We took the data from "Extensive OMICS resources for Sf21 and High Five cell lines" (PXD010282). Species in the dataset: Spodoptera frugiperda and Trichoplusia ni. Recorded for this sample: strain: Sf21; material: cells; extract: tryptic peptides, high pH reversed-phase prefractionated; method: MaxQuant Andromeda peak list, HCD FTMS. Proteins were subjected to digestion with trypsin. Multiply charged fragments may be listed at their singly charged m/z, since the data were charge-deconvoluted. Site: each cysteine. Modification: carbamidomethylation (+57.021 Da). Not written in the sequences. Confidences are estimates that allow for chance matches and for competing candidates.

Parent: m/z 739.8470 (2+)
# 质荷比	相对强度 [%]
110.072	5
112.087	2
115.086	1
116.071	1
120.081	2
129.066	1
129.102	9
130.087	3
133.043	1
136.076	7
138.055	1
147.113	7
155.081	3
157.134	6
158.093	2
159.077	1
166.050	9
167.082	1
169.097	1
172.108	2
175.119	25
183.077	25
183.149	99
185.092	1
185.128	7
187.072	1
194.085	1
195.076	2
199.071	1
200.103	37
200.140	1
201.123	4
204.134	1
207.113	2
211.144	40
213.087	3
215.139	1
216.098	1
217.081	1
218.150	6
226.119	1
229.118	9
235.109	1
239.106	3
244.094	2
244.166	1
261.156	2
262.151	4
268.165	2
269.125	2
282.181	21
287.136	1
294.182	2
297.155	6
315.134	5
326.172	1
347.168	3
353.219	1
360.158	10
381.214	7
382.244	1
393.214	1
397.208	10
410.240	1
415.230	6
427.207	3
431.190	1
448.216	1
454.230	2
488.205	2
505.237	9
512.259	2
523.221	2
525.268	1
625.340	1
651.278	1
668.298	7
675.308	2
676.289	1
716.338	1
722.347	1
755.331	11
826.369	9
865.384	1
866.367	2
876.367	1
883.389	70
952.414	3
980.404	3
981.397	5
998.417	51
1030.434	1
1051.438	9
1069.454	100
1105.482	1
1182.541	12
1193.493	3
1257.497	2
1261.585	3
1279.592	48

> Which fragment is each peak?
y1 = 175.119, y3 = 347.168, y4 = 448.216, y5 = 505.237, y6 = 668.298, y7 = 755.331, y8 = 826.369, y9 = 883.389, y10 = 998.417, y11 = 1069.454, y12 = 1182.541, y13 = 1279.592, b2 = 200.103, b3 = 297.155, b4 = 410.240, y1-17 = 158.093, y4-17 = 431.190, y5-17 = 488.205, y6-17 = 651.278, y9-18 = 865.384, y9-17 = 866.367, y10-18 = 980.404, y10-17 = 981.397, y11-18 = 1051.438, y13-18 = 1261.585, b2-17 = 183.077, b4-17 = 393.214, a2 = 172.108, a4 = 382.244, int(GA) = 129.066, int(IA-28) = 157.134, int(AS) = 159.077, int(PI-28) = 183.149, int(IA) = 185.128, int(AN(+0.98)) = 187.072, int(PI) = 211.144, int(GAS) = 216.098, int(QP) = 226.119, int(AN(+0.98)G) = 244.094, int(PIA) = 282.181, int(PIAN(+0.98)) = 397.208, int(PIAN(+0.98)G) = 454.230, int(PIAN(+0.98)GA) = 525.268, imm R-17 = 112.087, imm Y = 136.076

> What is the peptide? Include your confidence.
* AQPIAN(+0.98)GASYGTGDR, 0.99

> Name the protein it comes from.
Cytosolic purine 5'-nucleotidase isoform X3 (LOC118276080, A0A9R0EQA0, Spodoptera frugiperda), residues 17 to 31.

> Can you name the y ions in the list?
y1, y3, y4, y5, y6, y7, y8, y9, y10, y11, y12 and y13.

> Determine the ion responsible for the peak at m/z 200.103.
The peak at m/z 200.103 comes from b2, that is, the first 2 residues (AQ), charge 1+.